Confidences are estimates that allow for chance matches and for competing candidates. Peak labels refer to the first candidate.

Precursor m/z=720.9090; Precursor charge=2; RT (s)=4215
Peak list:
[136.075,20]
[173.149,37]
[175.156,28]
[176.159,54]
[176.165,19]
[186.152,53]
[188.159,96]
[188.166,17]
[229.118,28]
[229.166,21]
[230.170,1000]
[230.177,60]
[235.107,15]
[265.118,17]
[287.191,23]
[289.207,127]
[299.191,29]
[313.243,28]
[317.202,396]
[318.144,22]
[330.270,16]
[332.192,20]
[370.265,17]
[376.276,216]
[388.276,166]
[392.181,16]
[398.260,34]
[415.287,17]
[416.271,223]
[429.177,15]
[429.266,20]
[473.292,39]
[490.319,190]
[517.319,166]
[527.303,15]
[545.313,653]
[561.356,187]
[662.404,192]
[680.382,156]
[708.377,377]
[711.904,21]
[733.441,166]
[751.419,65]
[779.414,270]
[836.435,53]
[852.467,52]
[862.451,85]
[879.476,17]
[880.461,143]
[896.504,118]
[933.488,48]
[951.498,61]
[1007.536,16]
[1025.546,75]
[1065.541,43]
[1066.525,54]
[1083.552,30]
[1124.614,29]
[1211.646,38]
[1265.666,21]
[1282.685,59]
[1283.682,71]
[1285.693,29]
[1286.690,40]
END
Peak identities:
y1 +K(+229.16) 376.276
y2 +N 490.319
y3 +A 561.356
y4 +T 662.404
y5 +A 733.441
y6 +Y 896.504
y7 +E 1025.546
y8 +V 1124.614
b1 +(+229.16)-S 317.202
b2 +V 416.271
b3 +E 545.313
b4 +Y 708.377
b5 +A 779.414
b6 +T 880.461
b7 +A 951.498
b8 +N 1065.541
y2-17 473.292
y6-17 879.476
y7-18 1007.536
b2-18 398.260
b3-18 527.303
b6-18 862.451
b7-18 933.488
a1 289.207
a2 388.276
a3 517.319
a4 680.382
a5 751.419
a6 852.467
precursor-18^2 711.904
internal-VE 229.118
internal-YA 235.107
internal-VEY 392.181
imm Y 136.075
tag ion 230.170
Peptide candidates:
* (+229.16)-SVEYATANK(+229.16): 0.99
Precursor mass error: +0.6 ppm
Bonds covered: 8 of 8
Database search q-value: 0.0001
Precursor neutral mass: 1439.803 Da
Residues the ladder does not order: none

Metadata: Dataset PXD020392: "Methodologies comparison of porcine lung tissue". Species: Sus scrofa domesticus. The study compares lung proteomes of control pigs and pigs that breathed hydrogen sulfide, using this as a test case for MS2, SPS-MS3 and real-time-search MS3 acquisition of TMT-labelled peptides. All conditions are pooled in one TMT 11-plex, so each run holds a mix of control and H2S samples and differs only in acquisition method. Experimental condition: material: lung tissue; tmt mix: control and hydrogen sulfide inhalation lung samples; fraction: fraction 4. enzyme=trypsin. These are HCD spectra acquired on Orbitrap Fusion Lumos.